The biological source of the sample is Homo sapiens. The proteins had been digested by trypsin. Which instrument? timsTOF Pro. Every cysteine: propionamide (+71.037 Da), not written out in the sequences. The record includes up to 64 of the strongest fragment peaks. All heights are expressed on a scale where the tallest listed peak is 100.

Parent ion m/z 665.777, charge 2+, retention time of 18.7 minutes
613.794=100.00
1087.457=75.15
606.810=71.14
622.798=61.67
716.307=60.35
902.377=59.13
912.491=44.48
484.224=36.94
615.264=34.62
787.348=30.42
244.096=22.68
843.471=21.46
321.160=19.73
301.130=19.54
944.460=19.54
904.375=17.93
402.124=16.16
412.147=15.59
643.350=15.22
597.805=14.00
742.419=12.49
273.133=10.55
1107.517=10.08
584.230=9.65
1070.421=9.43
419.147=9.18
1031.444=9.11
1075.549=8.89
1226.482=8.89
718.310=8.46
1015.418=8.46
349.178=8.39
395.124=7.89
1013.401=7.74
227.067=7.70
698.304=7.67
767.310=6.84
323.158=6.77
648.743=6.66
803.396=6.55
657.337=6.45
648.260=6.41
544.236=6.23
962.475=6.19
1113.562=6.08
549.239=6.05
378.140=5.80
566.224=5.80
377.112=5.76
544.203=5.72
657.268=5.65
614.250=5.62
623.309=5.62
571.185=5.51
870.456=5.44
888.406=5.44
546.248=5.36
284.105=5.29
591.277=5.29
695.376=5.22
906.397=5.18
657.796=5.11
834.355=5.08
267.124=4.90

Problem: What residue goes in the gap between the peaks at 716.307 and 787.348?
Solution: The step is 71.041; alanine (A) has residue mass 71.037 and matches it.

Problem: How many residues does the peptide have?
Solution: Peptide length = 11 residues.

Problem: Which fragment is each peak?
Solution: 321.160 y2+, 484.224 y3+, 615.264 y4+, 716.307 y5+, 787.348 y6+, 902.377 y7+, 1087.457 y9+, 544.236 y9++, 244.096 b2+, 544.203 b5+, 698.304 y5-H2O+, 1013.401 y8-NH3+, 1070.421 y9-NH3+, 227.067 b2-NH3+, 412.147 b4-NH3+, 657.268 parent-NH3++

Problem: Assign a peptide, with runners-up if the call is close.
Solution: NEGQDATMYCK
P(correct): 99%

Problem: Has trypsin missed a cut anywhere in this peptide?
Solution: None were missed.

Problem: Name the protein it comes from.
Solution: Neuroplastin (NPTN, Q9Y639), residues 250 to 260.